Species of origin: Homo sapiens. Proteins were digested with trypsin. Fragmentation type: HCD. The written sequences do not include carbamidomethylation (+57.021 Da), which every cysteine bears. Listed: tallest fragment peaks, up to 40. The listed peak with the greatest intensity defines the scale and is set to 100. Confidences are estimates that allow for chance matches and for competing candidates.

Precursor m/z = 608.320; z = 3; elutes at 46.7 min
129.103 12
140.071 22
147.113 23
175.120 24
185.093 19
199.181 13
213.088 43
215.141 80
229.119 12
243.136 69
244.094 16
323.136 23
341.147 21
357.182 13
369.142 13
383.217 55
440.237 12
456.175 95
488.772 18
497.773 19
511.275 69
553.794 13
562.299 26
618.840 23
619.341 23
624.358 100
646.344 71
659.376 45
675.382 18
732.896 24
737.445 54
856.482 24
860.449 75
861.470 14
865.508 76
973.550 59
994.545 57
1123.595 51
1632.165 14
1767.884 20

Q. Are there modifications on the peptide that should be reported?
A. Yes. Modification(s): deamidation on Q8.

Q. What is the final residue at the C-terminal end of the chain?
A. Arginine (R).

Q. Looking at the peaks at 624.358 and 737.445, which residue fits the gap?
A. It works out to 113.087, which fits leucine or isoleucine (L/I) (residue mass 113.084).

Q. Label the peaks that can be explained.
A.
- y5, 624.36
- b4-H2O, 456.18
- internal IE-CO, 215.14
- y8, 865.51
- y4, 511.28
- internal IE, 243.14
- y9, 994.55
- y3, 383.22
- y6, 737.45
- y10, 1123.60
- b2-H2O, 213.09
- y10^2, 562.30
- y13^2, 732.90
- y1, 175.12
- y11^2 iso1, 619.34
- y11^2, 618.84
- b3-H2O, 341.15
- y9^2, 497.77
- y12^2, 675.38
- internal QD, 244.09
- internal DL, 229.12

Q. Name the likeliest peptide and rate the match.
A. ETQDLIEQ(deam)GALLQAHR
How sure: near certain

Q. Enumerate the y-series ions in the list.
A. y1, y3, y4, y5, y6, y8, y9, y10, y11, y12 and y13.

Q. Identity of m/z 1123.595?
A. At m/z 1123.595: y10, corresponding to the last 10 residues (EQGALLQAHR), charge 1+.

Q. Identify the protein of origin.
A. Exocyst complex component 3 (EXOC3, O60645), residues 128 to 143.